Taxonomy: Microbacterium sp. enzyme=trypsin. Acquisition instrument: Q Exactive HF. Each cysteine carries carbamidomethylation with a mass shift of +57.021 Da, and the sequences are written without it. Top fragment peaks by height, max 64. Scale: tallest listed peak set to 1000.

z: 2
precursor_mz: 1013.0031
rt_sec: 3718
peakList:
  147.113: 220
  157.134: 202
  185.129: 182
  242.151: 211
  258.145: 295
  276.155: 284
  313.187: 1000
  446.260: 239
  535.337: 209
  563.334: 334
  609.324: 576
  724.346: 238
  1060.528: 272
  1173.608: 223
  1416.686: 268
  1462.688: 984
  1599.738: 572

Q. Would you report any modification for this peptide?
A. No modifications to list.

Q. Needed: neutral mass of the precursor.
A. It is 2023.992 Da, since (m/z − 1.00728) × 2 gives that value.

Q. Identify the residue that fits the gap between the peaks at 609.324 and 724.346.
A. A residue mass of 115.027, that of aspartate (D), matches the observed gap of 115.022.

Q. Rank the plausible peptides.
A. ALQLHGGYGYLQDYGIEK
Assignment confidence: 0.90

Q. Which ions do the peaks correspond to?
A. y1 = 147.113, a2 = 157.134, b2 = 185.129, internal-LQ = 242.151, y2-H2O = 258.145, y2 = 276.155, b3 = 313.187, y4 = 446.260, a5 = 535.337, b5 = 563.334, y5 = 609.324, y6 = 724.346, b10 = 1060.528, b11 = 1173.608, b13 = 1416.686, y13 = 1462.688, y14 = 1599.738

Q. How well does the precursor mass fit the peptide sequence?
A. Expected m/z 1013.0074; deviation -4.3 ppm.

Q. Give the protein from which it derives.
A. Acyl-CoA dehydrogenase (RSA3_14840, A0A147F497, Microbacterium testaceum), residues 346 to 363 (not unique: other genes encoding it, 6).

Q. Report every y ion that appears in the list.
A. y1, y2, y4, y5, y6, y13 and y14.

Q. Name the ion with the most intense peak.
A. The ion b3 accounts for m/z 313.187: the first 3 residues (ALQ), charge 1+.